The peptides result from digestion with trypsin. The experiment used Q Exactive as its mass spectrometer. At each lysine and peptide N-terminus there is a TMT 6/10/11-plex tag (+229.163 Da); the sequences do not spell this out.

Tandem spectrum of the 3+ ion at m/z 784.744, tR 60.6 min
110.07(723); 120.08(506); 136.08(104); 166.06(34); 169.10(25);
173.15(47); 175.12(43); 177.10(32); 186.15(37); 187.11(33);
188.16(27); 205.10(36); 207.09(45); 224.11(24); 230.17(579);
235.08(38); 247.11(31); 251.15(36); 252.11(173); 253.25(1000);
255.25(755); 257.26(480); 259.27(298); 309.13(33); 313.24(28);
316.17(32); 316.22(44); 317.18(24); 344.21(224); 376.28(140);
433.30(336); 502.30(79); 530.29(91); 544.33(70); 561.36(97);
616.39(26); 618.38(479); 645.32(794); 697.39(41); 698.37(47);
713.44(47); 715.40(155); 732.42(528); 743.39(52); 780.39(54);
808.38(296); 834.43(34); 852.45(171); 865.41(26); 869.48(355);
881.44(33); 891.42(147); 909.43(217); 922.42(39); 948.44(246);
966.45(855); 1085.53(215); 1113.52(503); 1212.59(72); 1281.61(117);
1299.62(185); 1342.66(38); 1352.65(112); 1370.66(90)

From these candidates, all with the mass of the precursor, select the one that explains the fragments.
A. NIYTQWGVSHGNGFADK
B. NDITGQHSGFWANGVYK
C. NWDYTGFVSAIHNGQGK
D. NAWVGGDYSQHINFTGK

The answer is C.

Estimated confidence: very high
Peak annotations:
| m/z | ion |
|---|---|
| 110.07 | immonium H |
| 120.08 | immonium F |
| 136.08 | immonium Y |
| 169.10 | VS-H2O internal |
| 177.10 | GF-CO internal |
| 187.11 | VS internal |
| 205.10 | GF internal |
| 224.11 | HN-CO internal |
| 230.17 | whole tag |
| 251.15 | IH internal |
| 252.11 | HN internal |
| 309.13 | HNG internal |
| 316.22 | a(1) |
| 344.21 | b(1) |
| 376.28 | y(1) |
| 433.30 | y(2) |
| 502.30 | a(2) |
| 530.29 | b(2) |
| 544.33 | y(3)-NH3 |
| 561.36 | y(3) |
| 618.38 | y(4) |
| 645.32 | b(3) |
| 715.40 | y(5)-NH3 |
| 732.42 | y(5) |
| 780.39 | a(4) |
| 808.38 | b(4) |
| 852.45 | y(6)-NH3 |
| 869.48 | y(6) |
| 881.44 | a(5) |
| 891.42 | b(5)-H2O |
| 909.43 | b(5) |
| 948.44 | b(6)-H2O |
| 966.45 | b(6) |
| 1085.53 | a(7) |
| 1113.52 | b(7) |
| 1212.59 | b(8) |
| 1281.61 | b(9)-H2O |
| 1299.62 | b(9) |
| 1342.66 | a(10) |
| 1352.65 | b(10)-H2O |
| 1370.66 | b(10) |